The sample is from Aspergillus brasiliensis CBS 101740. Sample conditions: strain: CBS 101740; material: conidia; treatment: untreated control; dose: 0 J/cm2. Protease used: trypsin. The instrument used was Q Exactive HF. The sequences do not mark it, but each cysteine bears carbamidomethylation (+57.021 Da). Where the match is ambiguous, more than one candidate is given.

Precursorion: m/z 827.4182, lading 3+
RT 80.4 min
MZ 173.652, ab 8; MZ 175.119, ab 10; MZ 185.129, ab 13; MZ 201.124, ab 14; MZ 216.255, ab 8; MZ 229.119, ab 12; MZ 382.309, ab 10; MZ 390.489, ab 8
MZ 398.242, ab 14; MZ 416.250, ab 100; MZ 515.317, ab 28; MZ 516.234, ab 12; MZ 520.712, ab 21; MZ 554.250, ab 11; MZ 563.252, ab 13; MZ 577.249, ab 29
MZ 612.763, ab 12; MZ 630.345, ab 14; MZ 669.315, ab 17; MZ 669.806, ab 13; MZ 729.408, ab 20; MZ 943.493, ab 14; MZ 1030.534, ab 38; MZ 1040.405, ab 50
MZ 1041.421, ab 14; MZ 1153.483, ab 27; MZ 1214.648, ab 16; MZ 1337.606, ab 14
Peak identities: 416.250: y4, 515.317: y5 +V, 630.345: y6 +D, 729.408: y7 +V, 943.493: y9 +DV, 1030.534: y10 +S, 1214.648: y12 +AL, 1040.405: b10, 520.712: b10 2+, 1153.483: b11 +I, 577.249: b11 2+, 1337.606: b13 +LA, 669.315: b13 2+, 201.124: y2-NH3, 398.242: y4-H2O, 185.129: int(LA), 229.119: int(DI)
Putative peptide: GADRM[+15.9949]SSFGDILALSDVVDVPTAK
Reliability: good
Alternative assignments: none in contention
PTMs: oxidation on M5
Bonds covered: 10 of 23
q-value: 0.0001
Taxon: Aspergillus brasiliensis
Residues whose order the peaks leave open: G1-D10, D16-V17, P21-K24